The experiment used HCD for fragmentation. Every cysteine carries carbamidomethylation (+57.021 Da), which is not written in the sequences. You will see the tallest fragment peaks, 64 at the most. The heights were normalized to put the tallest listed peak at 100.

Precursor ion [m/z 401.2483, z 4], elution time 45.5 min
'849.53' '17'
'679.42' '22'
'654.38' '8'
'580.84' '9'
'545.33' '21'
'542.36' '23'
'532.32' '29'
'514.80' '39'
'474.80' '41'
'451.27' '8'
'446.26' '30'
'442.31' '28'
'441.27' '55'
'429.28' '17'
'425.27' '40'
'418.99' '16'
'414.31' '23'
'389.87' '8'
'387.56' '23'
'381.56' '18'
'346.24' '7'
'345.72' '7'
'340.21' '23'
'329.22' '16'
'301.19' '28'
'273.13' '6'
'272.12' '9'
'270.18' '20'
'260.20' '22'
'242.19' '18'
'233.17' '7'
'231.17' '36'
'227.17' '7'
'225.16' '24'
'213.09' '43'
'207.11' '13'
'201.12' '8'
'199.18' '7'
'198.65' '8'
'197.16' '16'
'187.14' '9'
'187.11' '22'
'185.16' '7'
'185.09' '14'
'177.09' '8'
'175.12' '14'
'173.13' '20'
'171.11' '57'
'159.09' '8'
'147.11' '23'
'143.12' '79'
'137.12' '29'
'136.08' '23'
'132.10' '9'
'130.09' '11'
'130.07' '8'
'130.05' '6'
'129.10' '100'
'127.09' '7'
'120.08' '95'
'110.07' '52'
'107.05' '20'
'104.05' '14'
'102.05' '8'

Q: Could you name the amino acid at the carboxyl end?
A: Lysine, i.e. K.

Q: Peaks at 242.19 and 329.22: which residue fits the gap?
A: The gap amounts to 87.03; the matching residue is serine (S) at residue mass 87.03.

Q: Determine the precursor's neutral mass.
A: The neutral mass is 1600.964 Da, from (m/z − 1.00728) × 4.

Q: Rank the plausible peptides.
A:
  KISIPDVGLHLKGPK | 0.99

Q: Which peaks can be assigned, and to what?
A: 110.07 H immonium, 129.10 y1-H2O, 130.09 y1-NH3, 147.11 y1, 225.16 b2-NH3, 242.19 b2, 270.18 b5^2, 272.12 internal-DVG, 301.19 y3, 329.22 b3, 340.21 y6^2, 387.56 y11^3, 425.27 y8^2, 429.28 y4, 474.80 y9^2, 532.32 y10^2, 542.36 y5, 580.84 y11^2, 654.38 b6, 679.42 y6, 849.53 y8

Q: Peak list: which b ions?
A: b2, b3, b5 and b6.